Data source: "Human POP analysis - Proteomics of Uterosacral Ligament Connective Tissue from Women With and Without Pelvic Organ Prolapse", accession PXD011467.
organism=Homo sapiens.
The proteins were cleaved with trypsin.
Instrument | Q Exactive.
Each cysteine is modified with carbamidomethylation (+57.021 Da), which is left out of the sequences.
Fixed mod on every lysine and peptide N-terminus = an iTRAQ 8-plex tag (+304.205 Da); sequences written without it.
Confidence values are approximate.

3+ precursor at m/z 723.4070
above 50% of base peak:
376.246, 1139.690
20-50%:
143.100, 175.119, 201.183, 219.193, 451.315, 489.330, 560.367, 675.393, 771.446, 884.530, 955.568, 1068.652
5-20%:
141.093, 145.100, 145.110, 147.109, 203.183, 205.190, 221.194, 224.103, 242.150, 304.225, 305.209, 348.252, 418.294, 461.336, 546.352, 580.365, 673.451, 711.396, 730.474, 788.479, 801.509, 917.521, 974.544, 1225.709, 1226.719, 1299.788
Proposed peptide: LQEIEGPSVSIMEK
Probability: 99%
PTMs: only the fixed ones
Molecular formula: C81[13C]14H162N22[15N]2O30S
Precursor error: -1.3 ppm
Share of listed intensity explained: 21%
Backbone bonds with an ion: 8 of 13
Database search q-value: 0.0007
Source protein: Collagen alpha-1(XIV) chain (COL14A1, Q05707)
Position in protein: 991-1004
Order not shown by the fragments: P7-I11, M12-E13
Marked peaks: 305.209 (cleaved tag), 418.294 (b(1)+), 451.315 (y(1)+), 546.352 (b(2)+), 675.393 (b(3)+), 711.396 (y(3)+), 771.446 (b(4)-NH3+), 788.479 (b(4)+), 917.521 (b(5)+), 974.544 (b(6)+)
Probably mixed in: ALALGALQNIR, charge 2, m/z 722.45; its peaks: 175.119 (y(1)+), 489.330 (b(2)+), 560.367 (b(3)+), 673.451 (b(4)+), 730.474 (b(5)+), 801.509 (b(6)+), 884.530 (y(8)+), 955.568 (y(9)+), 1068.652 (y(10)+)